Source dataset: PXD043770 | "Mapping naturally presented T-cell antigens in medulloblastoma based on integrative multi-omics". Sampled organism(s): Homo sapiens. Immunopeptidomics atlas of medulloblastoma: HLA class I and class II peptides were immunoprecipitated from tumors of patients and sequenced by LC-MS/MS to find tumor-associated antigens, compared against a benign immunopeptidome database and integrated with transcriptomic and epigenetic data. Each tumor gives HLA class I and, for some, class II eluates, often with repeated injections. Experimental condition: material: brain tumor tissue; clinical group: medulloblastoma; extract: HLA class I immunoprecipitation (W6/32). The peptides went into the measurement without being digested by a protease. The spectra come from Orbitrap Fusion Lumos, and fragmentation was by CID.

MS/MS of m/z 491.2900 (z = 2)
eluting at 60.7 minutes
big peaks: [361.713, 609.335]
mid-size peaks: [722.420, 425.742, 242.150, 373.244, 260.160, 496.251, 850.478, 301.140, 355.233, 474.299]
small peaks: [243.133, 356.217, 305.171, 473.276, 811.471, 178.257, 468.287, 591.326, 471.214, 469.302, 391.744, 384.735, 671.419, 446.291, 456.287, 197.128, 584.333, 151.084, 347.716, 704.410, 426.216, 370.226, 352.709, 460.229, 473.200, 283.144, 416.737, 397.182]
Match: HTSAVILQL [confident]
Theoretical neutral mass: 980.5655 Da
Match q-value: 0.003
Organism: Homo sapiens
Precursor neutral mass: 980.565 Da
Residues the ladder does not order: H1-A4
Matched peaks: 361.713 b7++, 609.335 b6, 722.420 b7, 425.742 b8++, 242.150 y2-H2O, 373.244 y3, 260.160 y2, 496.251 b5, 850.478 b8, 355.233 y3-H2O, 243.133 y2-NH3, 356.217 y3-NH3, 305.171 b6++, 591.326 b6-H2O, 469.302 y4-NH3, 704.410 b7-H2O, 352.709 b7-H2O++, 416.737 b8-H2O++, 397.182 b4